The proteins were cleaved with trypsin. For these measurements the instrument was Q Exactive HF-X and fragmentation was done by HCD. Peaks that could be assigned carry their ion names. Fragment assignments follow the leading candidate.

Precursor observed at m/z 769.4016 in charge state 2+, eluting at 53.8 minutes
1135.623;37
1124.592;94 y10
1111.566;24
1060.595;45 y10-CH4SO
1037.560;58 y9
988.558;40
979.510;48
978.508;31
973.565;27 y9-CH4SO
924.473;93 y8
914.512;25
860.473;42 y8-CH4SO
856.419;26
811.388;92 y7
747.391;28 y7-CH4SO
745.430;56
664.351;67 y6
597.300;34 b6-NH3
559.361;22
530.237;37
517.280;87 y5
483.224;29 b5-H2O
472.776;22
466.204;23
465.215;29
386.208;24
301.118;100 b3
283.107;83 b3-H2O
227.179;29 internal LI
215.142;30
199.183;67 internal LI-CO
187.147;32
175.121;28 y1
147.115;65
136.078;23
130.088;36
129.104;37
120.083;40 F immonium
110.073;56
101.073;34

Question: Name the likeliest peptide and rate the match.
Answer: EGNLSLIM[Oxidation]FPSGTR
Match probability: 0.99

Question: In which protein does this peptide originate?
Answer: 1-acyl-sn-glycerol-3-phosphate acyltransferase (RAK27_05735, A0AAW9JXD2, Carnobacterium maltaromaticum), residues 104 to 117.